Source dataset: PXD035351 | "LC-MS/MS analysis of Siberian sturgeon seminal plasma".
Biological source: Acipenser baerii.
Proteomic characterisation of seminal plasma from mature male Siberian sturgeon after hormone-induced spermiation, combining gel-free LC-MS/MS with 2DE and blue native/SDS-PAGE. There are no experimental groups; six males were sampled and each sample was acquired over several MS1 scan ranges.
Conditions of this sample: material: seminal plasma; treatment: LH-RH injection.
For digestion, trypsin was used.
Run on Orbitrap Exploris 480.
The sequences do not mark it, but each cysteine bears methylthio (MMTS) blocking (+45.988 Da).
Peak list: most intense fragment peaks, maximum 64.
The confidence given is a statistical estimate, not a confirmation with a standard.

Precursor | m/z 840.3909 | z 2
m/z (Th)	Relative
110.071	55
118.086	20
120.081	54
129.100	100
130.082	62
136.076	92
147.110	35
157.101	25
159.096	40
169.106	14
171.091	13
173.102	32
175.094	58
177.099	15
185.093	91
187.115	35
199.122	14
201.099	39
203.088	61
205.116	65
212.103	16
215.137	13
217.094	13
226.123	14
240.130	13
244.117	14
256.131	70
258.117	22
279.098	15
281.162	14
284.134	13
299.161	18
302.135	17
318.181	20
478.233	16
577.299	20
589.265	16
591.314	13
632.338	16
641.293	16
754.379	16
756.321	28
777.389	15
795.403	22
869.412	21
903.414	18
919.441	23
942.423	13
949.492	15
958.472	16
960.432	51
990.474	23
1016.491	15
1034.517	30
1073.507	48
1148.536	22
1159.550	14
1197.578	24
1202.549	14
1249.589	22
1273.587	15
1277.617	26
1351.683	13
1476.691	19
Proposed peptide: TTAEGFLGKEYYDSV
Match confidence: 99%
Calculated monoisotopic mass: 1678.7726 Da; Share of listed intensity explained: 39%; Cleavages seen: 8 of 14; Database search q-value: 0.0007; Protein: Transferrin-like domain-containing protein (EOD39_7237, A0A662YXR3); Residues: 686-700; Precursor neutral mass: 1678.767 Da; Cleavage: one end was not made by the enzyme; Residues the ladder does not order: T1-E4, G5-F6, K9-E10, Y12-D13
Fragment ions:
118.086: y1
205.116: y2
903.414: y7
960.432: y8
1073.507: y9
1277.617: y11
777.389: b8
1034.517: b10
1197.578: b11
302.135: y3-H2O
942.423: y8-H2O
1202.549: y10-H2O
185.093: b2-H2O
256.131: b3-H2O
589.265: b6-H2O
1016.491: b10-H2O
318.181: internal GFL
478.233: internal GKEY
120.081: imm. F
136.076: imm. Y